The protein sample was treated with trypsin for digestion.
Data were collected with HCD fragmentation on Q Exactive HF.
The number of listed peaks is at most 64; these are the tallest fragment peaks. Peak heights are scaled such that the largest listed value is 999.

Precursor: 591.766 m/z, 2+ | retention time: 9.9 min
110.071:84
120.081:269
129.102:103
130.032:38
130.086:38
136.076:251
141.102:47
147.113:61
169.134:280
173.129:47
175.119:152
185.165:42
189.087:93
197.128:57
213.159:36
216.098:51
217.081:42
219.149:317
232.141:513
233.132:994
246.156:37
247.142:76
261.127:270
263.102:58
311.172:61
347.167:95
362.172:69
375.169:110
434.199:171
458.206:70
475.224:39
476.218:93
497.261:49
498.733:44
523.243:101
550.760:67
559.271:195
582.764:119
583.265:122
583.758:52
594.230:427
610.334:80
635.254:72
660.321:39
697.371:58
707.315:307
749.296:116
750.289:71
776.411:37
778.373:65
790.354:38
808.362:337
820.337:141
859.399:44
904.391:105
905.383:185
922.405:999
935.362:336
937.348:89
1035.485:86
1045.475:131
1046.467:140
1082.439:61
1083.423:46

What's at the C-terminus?
Arginine, R.

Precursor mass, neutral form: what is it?
The m/z less the proton mass (1.00728), all multiplied by 2, is 1181.517 Da.

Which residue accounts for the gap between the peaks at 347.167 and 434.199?
Spacing 87.032 -> serine (S), residue mass 87.032.

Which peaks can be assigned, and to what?
- y1 +R, 175.119
- y2 +G, 232.141
- y3 +N[Deamidated], 347.167
- y4 +S, 434.199
- y5 +C[Carbamidomethyl], 594.230
- y6 +L, 707.315
- y7 +T, 808.362
- y8 +N, 922.405
- y9 +I, 1035.485
- b2 +M[Oxidation]I, 261.127
- b3 +N, 375.169
- b4 +T, 476.218
- y7-H2O, 790.354
- y8-H2O, 904.391
- y8-NH3, 905.383
- b2-CH4SO, 197.128
- b3-CH4SO, 311.172
- b4-H2O, 458.206
- a2, 233.132
- precursor-H2O 2+, 582.764
- internal NT, 216.098
- precursor-H2O 2+ isotope, 583.265

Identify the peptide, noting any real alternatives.
  M[Oxidation]INTLC[Carbamidomethyl]SN[Deamidated]GR (near certain, 99%)

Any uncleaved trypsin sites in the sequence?
No, none.

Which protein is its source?
Fibrillin-1 (SMAX5B_012734, A0A2U9BBN6), residues 1075 to 1084 (other genes whose proteins hold it: 2).

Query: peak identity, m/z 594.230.
That peak, m/z 594.230, is y5: the last 5 residues (CSNGR), charge 1+.